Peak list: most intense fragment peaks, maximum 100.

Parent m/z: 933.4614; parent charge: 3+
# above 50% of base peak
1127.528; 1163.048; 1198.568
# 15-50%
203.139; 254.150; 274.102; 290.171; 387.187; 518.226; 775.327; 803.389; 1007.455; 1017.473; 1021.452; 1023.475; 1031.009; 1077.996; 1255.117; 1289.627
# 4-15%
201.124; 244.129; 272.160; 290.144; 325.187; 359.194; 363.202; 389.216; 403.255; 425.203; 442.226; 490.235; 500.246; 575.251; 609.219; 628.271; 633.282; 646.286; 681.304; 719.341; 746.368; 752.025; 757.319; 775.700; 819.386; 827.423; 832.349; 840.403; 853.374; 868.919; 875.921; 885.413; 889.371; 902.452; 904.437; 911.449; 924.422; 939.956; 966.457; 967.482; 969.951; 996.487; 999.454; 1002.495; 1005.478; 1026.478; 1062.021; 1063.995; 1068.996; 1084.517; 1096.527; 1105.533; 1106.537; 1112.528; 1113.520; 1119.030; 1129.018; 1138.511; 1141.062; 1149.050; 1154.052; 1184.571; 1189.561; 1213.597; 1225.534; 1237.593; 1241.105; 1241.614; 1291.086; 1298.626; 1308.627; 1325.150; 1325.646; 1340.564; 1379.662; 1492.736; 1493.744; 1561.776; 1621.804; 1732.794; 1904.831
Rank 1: TGDLMGAEGGKPVSTAEMGDHIVAALSAL
Certainty: 0.99
Also possible: none found
Chemical formula: C118H196N32O42S2 | Source protein: 3-isopropylmalate dehydrogenase (leuB, A1AZ60) | Species: Paracoccus denitrificans | Order not fixed by the main ion series: T1-D3, P12-V13, S14-M18, G19-D20, A28-L29
Fragment ions: 203.139 -> y2, 290.171 -> y3, 403.255 -> y4, 274.102 -> b3, 387.187 -> b4, 518.226 -> b5, 575.251 -> b6, 646.286 -> b7, 775.327 -> b8, 832.349 -> b9, 889.371 -> b10, 1017.473 -> b11, 1213.597 -> b13, 1732.794 -> b18, 1904.831 -> b20, 1021.452 -> b21(2+), 1077.996 -> b22(2+), 1127.528 -> b23(2+), 1163.048 -> b24(2+), 1198.568 -> b25(2+), 1255.117 -> b26(2+), 1298.626 -> b27(2+), 272.160 -> y3-H2O, 628.271 -> b7-H2O, 757.319 -> b8-H2O, 999.454 -> b11-H2O, 1068.996 -> b22-H2O(2+), 1119.030 -> b23-NH3(2+), 1154.052 -> b24-H2O(2+), 1189.561 -> b25-H2O(2+), 1289.627 -> b27-H2O(2+), 1325.150 -> b28-H2O(2+), 1325.646 -> b28-NH3(2+), 359.194 -> a4, 490.235 -> a5, 201.124 -> int(LS)

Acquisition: Source species: Paracoccus denitrificans SD1. Sample conditions: material: cells. Protease: trypsin. Recorded with HCD fragmentation (instrument: Orbitrap Exploris 480).